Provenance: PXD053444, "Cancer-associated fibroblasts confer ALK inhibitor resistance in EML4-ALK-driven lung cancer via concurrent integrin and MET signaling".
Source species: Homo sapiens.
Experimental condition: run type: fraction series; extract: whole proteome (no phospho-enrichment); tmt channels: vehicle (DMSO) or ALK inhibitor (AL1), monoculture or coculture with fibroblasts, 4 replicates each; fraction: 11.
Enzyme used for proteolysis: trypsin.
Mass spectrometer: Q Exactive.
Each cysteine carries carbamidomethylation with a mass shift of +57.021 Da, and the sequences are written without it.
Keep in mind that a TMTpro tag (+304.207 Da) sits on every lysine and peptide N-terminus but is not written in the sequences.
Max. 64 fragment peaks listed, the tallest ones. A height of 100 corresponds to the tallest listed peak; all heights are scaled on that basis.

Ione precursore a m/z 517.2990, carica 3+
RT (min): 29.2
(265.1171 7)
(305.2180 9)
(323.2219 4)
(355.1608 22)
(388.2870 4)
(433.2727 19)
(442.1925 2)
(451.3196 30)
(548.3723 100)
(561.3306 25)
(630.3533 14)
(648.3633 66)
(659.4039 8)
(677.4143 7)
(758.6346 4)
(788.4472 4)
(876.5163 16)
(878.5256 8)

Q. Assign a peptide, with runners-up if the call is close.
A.
* QQSPQEPK (confidence 99%)

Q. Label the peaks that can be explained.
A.
- 355.1608: PQE internal
- 433.2727: b1
- 442.1925: SPQE internal
- 451.3196: y1
- 548.3723: y2
- 561.3306: b2
- 630.3533: b3-18
- 648.3633: b3
- 659.4039: y3-18
- 677.4143: y3
- 788.4472: y4-17

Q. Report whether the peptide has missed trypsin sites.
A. None.

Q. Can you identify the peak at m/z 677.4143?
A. m/z 677.4143: y3, the last 3 residues (EPK), charge 1+.

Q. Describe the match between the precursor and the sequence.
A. We calculate m/z 517.2992, so the error is -0.3 ppm.

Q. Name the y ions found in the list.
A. y1, y2 and y3.